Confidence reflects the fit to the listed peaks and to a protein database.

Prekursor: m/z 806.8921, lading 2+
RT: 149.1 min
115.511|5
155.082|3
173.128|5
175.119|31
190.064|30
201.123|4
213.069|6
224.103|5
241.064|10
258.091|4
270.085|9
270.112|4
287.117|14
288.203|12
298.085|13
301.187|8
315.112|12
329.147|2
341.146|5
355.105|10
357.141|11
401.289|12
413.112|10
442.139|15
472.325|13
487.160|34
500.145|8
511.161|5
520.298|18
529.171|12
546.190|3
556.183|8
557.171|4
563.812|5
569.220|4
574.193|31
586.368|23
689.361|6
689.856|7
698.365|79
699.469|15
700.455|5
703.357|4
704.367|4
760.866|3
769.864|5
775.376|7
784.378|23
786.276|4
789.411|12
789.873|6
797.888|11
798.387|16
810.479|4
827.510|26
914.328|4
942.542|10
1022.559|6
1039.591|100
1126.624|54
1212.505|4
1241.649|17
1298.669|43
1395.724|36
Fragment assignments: 155.08 int. PG, 175.12 y1, 190.06 a1, 287.12 a2, 288.20 y2, 315.11 b2, 341.15 int. PDQ, 357.14 int. PGDS, 401.29 y3, 472.33 y4, 487.16 b4, 520.30 y9++, 556.18 b5-H2O, 563.81 y10++, 569.22 int. PGDSPD, 574.19 b5, 586.37 y5, 689.36 y13-H2O++, 689.86 y13-NH3++, 698.37 y13++, 786.28 b7, 797.89 p-H2O++, 798.39 p-NH3++, 810.48 y7-NH3, 827.51 y7, 914.33 b8, 942.54 y8, 1022.56 y9-NH3, 1039.59 y9, 1126.62 y10, 1212.51 b11, 1241.65 y11, 1298.67 y12, 1395.72 y13
Putative peptide: [Carbamidomethyl]-C[Carbamidomethyl]PGDSPDQLNALIR
ID confidence: 90%
Modifications: carbamidomethylation on the N-terminus and carbamidomethylation on C1 | Calculated monoisotopic mass: 1611.7675 Da | Backbone bonds with an ion: 13 of 13 | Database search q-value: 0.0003 | Stretches of unproven order: none

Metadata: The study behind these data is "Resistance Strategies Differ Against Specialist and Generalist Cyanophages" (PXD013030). The sample: organism: Synechococcus; treatment: cyanophage infection. Protease used: trypsin. Instrument = Q Exactive; fragmentation = HCD.